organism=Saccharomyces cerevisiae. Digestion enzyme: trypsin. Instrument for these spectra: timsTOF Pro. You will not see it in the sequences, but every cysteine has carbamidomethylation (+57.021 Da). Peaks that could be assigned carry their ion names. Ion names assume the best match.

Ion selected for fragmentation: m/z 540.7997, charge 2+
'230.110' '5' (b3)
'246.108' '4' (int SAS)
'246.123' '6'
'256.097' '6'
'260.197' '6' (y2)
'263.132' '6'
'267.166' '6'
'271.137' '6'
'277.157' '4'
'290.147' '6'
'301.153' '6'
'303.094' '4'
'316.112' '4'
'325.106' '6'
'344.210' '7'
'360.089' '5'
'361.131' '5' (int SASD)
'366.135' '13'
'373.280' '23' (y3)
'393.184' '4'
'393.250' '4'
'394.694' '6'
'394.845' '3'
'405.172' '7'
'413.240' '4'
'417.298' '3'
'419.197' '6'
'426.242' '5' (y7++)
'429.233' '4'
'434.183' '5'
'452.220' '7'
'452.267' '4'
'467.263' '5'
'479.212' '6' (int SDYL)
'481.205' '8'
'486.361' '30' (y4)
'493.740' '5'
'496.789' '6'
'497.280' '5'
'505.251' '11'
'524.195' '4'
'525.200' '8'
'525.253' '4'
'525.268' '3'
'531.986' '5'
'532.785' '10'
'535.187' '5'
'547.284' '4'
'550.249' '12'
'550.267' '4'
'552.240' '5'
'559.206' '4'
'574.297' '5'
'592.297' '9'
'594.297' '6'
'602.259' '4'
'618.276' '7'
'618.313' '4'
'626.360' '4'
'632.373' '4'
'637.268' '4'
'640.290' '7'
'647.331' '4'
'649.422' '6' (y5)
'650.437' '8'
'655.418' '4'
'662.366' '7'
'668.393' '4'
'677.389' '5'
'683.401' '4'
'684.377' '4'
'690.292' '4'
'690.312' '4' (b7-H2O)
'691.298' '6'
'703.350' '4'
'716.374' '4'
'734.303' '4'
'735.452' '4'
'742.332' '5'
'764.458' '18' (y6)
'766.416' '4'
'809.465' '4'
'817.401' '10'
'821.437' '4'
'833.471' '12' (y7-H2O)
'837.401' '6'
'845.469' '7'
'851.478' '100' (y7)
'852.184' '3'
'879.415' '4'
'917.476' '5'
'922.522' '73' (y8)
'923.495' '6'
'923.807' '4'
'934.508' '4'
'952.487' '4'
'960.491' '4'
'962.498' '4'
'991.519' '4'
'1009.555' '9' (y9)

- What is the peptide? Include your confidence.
  ASASDYLLLK
Match confidence: near certain, 99%